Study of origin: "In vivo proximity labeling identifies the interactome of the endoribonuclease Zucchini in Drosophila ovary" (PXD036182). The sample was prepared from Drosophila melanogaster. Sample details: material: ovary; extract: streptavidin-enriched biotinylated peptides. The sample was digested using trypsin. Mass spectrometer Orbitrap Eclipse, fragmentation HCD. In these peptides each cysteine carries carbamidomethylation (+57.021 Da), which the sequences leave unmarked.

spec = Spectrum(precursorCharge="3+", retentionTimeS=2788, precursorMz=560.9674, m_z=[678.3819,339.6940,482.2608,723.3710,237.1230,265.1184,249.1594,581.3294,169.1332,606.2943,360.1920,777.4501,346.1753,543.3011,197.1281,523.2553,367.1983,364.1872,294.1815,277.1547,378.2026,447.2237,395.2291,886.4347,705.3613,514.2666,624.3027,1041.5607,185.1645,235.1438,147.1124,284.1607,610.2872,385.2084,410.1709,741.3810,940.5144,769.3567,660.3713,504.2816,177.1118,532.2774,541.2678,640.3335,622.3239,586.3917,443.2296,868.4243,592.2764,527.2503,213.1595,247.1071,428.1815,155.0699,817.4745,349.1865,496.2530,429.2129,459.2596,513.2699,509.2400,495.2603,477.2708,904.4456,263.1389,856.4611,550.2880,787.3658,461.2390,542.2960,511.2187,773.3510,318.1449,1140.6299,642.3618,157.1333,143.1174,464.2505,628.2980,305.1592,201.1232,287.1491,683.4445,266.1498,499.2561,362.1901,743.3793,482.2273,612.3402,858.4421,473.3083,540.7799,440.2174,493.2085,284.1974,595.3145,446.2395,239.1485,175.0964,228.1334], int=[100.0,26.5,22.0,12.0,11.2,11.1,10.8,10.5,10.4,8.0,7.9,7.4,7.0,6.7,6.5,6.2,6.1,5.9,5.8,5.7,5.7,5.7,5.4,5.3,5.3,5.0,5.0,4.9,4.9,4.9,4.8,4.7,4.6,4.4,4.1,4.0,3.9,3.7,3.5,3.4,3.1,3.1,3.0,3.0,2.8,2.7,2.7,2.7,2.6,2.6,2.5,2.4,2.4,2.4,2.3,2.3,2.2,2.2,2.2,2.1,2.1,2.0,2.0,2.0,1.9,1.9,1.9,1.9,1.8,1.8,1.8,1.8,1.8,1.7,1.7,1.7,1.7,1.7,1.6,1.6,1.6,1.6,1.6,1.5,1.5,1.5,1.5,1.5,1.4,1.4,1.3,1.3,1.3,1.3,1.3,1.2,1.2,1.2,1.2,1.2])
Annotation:
147.1124 y1
169.1332 int(VP-CO)
197.1281 int(VP)
201.1232 int(VT)
235.1438 int(YV-CO)
237.1230 int(YT-CO)
247.1071 int(YT-H2O)
249.1594 a2
263.1389 int(YV)
265.1184 int(YT)
266.1498 int(PVS-H2O)
277.1547 b2
284.1607 int(PVS)
294.1815 y2
339.6940 y6 2+
346.1753 int(TYV-H2O)
360.1920 b3-H2O
364.1872 int(TYV)
378.2026 b3
385.2084 int(PVST)
395.2291 y3
410.1709 int(YTY-H2O)
428.1815 int(YTY)
459.2596 int(YVPV)
461.2390 int(TYVP)
464.2505 y4-H2O
482.2608 y4
513.2699 a4
523.2553 b4-H2O
527.2503 int(YTYV)
532.2774 int(PVSTF)
541.2678 b4
581.3294 y5
612.3402 a5
622.3239 b5-H2O
640.3335 b5
660.3713 y6-H2O
678.3819 y6
723.3710 b6-H2O
741.3810 b6
777.4501 y7
886.4347 b7-H2O
904.4456 b7
940.5144 y8
1041.5607 y9
1140.6299 y10
Suggested sequence: LYTYVTYVPVSTFK
Match probability: 99%
Mods: none
Molecular formula: C83H121N15O22
Monoisotopic mass: 1679.8811 Da
Precursor mass error: -0.4 ppm
Intensity explained: 73%
Bond coverage: 12 of 13
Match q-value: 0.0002
Organism: Drosophila melanogaster